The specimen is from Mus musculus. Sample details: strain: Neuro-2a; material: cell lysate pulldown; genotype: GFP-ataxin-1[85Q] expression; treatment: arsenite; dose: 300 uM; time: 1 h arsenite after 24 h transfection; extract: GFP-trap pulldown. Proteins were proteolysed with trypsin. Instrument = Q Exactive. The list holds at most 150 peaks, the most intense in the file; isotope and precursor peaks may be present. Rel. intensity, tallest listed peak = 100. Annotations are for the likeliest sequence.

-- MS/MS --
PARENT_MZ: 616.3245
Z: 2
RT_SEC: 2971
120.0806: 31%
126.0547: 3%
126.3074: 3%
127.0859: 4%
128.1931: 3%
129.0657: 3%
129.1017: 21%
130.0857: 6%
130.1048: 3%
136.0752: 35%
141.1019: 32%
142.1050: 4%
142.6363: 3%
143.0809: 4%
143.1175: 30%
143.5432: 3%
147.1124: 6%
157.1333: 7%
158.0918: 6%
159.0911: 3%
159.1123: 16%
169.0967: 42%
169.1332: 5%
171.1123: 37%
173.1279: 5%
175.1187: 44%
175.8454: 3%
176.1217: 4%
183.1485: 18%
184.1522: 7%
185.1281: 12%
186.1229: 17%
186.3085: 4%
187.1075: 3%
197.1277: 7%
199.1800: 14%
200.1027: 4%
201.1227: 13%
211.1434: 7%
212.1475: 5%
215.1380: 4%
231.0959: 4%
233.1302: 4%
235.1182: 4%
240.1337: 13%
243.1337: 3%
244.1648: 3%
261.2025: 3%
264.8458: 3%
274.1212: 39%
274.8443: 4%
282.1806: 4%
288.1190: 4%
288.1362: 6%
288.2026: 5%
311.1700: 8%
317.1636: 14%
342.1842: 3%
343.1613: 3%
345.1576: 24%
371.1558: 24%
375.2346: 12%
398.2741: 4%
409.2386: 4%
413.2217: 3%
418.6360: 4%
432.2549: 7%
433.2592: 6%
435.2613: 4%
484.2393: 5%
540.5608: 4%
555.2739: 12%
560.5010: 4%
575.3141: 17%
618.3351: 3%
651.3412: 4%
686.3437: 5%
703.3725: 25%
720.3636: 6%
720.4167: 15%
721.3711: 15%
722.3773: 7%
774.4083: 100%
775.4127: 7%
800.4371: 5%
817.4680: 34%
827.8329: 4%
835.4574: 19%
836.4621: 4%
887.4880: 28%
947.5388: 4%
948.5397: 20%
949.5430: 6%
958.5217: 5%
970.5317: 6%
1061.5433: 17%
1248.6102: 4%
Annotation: y1 +R 175.1187 | y2 +L 288.2026 | y3 +S 375.2346 | y5 +AE 575.3141 | y6 +Q 703.3725 | y7 +A 774.4083 | y8 +I 887.4880 | y9 +A 958.5217 | y10 +C 1061.5433 | b2 +GL 171.1123 | b3 +C 274.1212 | b4 +A 345.1576 | y1-NH3 158.0918 | y6-NH3 686.3437 | a2 143.1175 | a4 317.1636 | int(AES) 288.1190 | int(LCA) 288.1362 | y1 M+1 176.1217 | y7 M+1 775.4127
Candidate peptides:
  GLCAIAQAESLR (confidence 99%)
PTMs: none | Backbone bonds with an ion: 9 of 11 | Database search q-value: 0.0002 | Source protein: Small ribosomal subunit protein uS3 (Rps3, P62908) | Residues: 95-106 | Species: Mus musculus | Order not shown by the fragments: G1-L2, A8-E9